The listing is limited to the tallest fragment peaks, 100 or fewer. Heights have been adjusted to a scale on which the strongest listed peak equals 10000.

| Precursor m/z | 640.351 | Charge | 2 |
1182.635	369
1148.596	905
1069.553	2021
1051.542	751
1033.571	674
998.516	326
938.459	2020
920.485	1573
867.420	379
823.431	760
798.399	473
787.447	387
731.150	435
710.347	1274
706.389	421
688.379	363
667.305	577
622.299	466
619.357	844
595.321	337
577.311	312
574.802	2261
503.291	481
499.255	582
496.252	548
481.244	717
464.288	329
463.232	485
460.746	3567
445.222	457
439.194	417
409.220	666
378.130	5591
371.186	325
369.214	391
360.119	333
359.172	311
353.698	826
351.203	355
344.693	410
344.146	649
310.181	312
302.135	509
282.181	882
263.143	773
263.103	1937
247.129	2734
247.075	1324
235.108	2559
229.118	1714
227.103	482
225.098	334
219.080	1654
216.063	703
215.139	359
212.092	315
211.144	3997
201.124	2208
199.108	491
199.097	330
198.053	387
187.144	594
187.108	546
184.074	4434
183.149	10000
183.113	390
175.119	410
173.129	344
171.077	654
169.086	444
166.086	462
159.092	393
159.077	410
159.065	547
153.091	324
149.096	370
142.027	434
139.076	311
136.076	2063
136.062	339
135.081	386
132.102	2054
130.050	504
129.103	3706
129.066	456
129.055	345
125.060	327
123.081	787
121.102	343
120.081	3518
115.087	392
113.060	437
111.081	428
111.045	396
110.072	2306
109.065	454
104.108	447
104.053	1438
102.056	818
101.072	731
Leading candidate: PIASIHSVDLDL
Confidence: 99%
Share of listed intensity explained: 42%
Source protein: Protein AF1q (Mllt11, P97783)
Interpreted peaks: Imm-H = 110.07, y1+ = 132.10, a2+ = 183.15, b2+ = 211.14, y2-H2O+ = 229.12, y2+ = 247.13, b3+ = 282.18, int. SVD = 302.14, b6++ = 310.18, int. DLD = 344.15, b7-H2O++ = 344.69, b4-H2O+ = 351.20, b7++ = 353.70, b4+ = 369.21, int. ASIH = 409.22, int. HSVD = 439.19, b9++ = 460.75, b5-H2O+ = 464.29, b11++ = 574.80, b6+ = 619.36, b7-H2O+ = 688.38, b7+ = 706.39, b8-H2O+ = 787.45, y7+ = 798.40, b9+ = 920.49, y9+ = 998.52, b10+ = 1033.57, y10-H2O+ = 1051.54, y10+ = 1069.55, b11+ = 1148.60, y11+ = 1182.64

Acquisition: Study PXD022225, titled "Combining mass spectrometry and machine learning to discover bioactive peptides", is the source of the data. Source species: Mus musculus. Conditions of this sample: material: brain; strain: C57BL/KS; genotype: Lepr db/+; health: lean control; time: age 15 weeks. Sample preparation did not include digestion with a protease. The data were collected using HCD fragmentation.